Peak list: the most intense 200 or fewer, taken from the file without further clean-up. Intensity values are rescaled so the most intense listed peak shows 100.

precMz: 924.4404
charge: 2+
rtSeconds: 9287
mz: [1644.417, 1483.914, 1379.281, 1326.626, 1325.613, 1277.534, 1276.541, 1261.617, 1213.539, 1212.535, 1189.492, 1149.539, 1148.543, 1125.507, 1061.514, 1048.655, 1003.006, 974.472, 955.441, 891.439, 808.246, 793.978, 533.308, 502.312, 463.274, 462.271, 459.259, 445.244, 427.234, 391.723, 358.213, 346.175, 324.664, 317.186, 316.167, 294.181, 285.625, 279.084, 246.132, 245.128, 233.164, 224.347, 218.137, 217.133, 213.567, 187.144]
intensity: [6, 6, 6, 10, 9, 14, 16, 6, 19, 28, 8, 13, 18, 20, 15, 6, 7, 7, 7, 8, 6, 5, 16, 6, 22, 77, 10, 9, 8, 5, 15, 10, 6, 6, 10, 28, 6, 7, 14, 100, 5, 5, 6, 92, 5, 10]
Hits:
#1 LTPFISSM[Oxidation]GSM[Oxidation]MAPAFK: 0.55
#2 LTPFISSM[Oxidation]GSMM[Oxidation]APAFK: 0.35
Positional isomers that this scan does not fully resolve.
Protein: Heat shock protein, Hsp20 family (CT1970, Q8KB28)
Protein's organism: Chlorobaculum tepidum
Observed mass: 1846.866 Da
Annotation for the first candidate:
  462.271 y4
  294.181 y2
  1212.535 y12-CH4SO
  463.274 y4 M+1
  1125.507 y11-CH4SO
  1213.539 y12-CH4SO M+1
  1276.541 y12
  533.308 y5
  358.213 int(PFI)
  1277.534 y12 M+1
  346.175 int(TPF)
  316.167 int(PAF)
  187.144 a2
  459.259 b4
  445.244 y4-NH3
  1189.492 y11
  891.439 y9-CH4SO
  955.441 y9

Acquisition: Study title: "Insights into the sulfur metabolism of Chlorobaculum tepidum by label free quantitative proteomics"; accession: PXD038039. Sample: Chlorobaculum tepidum TLS. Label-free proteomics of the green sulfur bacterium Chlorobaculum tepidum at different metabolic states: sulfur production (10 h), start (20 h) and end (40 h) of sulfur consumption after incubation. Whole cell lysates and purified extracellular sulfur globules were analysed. Sample conditions: material: whole cell lysate; time: 40 hours post incubation. The proteins were cleaved with trypsin. Peptides were fragmented with HCD.